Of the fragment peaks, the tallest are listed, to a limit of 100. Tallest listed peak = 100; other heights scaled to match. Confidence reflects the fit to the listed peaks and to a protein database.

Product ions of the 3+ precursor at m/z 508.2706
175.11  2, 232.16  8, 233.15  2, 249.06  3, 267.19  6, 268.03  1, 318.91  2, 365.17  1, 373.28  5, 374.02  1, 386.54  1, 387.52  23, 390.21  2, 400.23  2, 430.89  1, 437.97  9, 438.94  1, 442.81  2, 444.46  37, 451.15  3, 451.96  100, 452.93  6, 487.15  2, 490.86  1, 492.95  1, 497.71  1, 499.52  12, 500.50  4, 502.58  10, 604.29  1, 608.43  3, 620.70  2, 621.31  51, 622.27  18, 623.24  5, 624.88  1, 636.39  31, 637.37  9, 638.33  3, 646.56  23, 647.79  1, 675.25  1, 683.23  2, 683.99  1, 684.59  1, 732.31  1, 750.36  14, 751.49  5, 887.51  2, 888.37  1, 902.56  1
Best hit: (tmt)-VAVHHEPYEGR, 99%
Formula: C65[13C]4H104N19[15N]O19
Calculated monoisotopic mass: 1521.7891 Da
Explained intensity: 79%
Cleavages seen: 5 of 10
Taxon: Paratrimastix pyriformis
Observed mass: 1521.790 Da
Order taken from the database: V1-A2, V3-H4, P7-E9, G10-R11
Fragment ions:
232.16: y2+
318.91: b4++
387.52: b5++
400.23: b2+
444.46: y7++
451.96: b6++
502.58: precursor-H2O+++
608.43: a4+
621.31: y5+
622.27: y5+ iso1
636.39: b4+
637.37: b4+ iso1
646.56: b9++
750.36: y6+
751.49: y6+ iso1
902.56: b6+

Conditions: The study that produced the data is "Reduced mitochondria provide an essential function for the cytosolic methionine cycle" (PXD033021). The sample was prepared from Paratrimastix pyriformis. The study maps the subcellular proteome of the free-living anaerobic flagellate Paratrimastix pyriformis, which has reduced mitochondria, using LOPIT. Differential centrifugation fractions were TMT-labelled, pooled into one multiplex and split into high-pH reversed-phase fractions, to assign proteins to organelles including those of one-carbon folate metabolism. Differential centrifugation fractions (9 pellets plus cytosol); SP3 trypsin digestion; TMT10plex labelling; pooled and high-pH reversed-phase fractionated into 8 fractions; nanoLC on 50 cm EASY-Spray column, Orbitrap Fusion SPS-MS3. Recorded for this sample: material: cells; tmt channels: differential centrifugation subcellular fractions (LOPIT). The enzyme used for digestion was trypsin. Peptides were fragmented with CID and the spectra were recorded on Orbitrap Fusion. The fragment scans are low resolution (about ±0.5 m/z).